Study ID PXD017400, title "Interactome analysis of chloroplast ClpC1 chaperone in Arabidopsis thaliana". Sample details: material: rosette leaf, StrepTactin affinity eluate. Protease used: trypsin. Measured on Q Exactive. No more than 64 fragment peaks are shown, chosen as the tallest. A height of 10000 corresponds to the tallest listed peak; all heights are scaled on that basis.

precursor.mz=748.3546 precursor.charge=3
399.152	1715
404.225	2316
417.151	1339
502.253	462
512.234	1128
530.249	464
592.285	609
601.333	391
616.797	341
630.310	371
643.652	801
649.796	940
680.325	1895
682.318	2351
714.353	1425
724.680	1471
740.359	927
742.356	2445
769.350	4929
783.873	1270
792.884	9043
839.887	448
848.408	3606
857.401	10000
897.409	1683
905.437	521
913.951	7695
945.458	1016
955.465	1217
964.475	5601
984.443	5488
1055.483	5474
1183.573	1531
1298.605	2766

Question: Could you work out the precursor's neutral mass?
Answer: 2242.042 Da, the result of (m/z minus 1.00728) times 3.

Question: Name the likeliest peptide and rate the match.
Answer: {"ADETLESAKDKASQSYDSAAR": "99%"}

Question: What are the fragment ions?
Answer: 399.152 b4-H2O+, 404.225 y4+, 502.253 a5+, 512.234 b5-H2O+, 530.249 b5+, 592.285 y11++, 630.310 b12++, 649.796 y12++, 682.318 y6+, 724.680 y20+++, 740.359 y14-H2O++, 742.356 precursor-H2O+++, 769.350 y7+, 783.873 y15-H2O++, 792.884 y15++, 848.408 y16-H2O++, 857.401 y16++, 897.409 y8+, 905.437 y17-NH3++, 913.951 y17++, 945.458 b9+, 955.465 y18-H2O++, 964.475 y18++, 984.443 y9+, 1055.483 y10+, 1183.573 y11+, 1298.605 y12+